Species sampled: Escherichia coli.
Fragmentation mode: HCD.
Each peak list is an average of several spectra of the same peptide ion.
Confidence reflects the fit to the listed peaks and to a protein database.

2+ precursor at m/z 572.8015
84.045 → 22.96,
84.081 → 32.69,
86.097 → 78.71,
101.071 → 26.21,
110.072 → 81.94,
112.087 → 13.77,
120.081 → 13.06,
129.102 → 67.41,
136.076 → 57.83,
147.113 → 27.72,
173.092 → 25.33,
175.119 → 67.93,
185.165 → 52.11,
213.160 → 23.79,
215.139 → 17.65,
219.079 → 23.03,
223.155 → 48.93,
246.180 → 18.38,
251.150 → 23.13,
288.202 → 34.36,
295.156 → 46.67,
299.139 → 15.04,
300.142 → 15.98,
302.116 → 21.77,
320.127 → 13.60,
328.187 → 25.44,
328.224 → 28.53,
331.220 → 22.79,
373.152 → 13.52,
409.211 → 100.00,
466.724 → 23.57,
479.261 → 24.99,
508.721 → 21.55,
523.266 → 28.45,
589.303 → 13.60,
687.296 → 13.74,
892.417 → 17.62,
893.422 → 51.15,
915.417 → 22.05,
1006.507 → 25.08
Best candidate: VLDIDEERR 99%
Theoretical neutral mass: 1143.5884 Da; Share of listed intensity explained: 42%; Bonds covered: 6 of 8; From protein: Small ribosomal subunit protein bS1 (rpsA, P0AG67); Position in protein: 332-340
Fragment assignments: y1 at 175.12, y2 at 331.22, y4 at 589.30, y4^2 at 295.16, y6^2 at 409.21, y7^2 at 466.72, y8^2 at 523.27, b2 at 213.16, b3 at 328.19, y7-NH3 at 915.42, a2 at 185.17, immonium E-H2O at 84.05, immonium L/I at 86.10, immonium R-NH3 at 112.09